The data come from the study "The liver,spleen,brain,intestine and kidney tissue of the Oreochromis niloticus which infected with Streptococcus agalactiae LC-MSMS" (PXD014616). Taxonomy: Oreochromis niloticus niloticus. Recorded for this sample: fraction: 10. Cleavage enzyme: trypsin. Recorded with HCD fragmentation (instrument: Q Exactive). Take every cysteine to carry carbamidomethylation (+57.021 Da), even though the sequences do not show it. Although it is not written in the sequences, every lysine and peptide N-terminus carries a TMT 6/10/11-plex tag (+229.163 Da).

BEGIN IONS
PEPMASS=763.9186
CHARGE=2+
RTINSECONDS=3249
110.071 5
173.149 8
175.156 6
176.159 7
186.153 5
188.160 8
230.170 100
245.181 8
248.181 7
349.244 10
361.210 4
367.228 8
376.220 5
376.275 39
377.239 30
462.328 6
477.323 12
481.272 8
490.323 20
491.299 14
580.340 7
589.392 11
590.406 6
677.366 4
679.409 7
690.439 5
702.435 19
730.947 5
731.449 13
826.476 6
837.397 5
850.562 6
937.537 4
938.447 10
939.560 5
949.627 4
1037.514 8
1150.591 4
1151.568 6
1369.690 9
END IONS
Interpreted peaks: tag ion at 230.170, a1 at 349.244, y1 at 376.275, b1 at 377.239, a2 at 462.328, b2 at 490.323, y2 at 491.299, b3 at 589.392, y4 at 677.366, b4 at 690.439, y5 at 837.397, y6 at 938.447, y7 at 1037.514, y8 at 1150.591, b8 at 1151.568
Best match: FIVTCADDK - 99%
PTMs: only the fixed ones | Molecular formula: C62[13C]8H113N13[15N]2O20S | Precursor mass error: +0.7 ppm | Protein match: Lissencephaly-1 homolog (PAFAH1B1, I3JN04) | Residues whose order the peaks leave open: A6-D7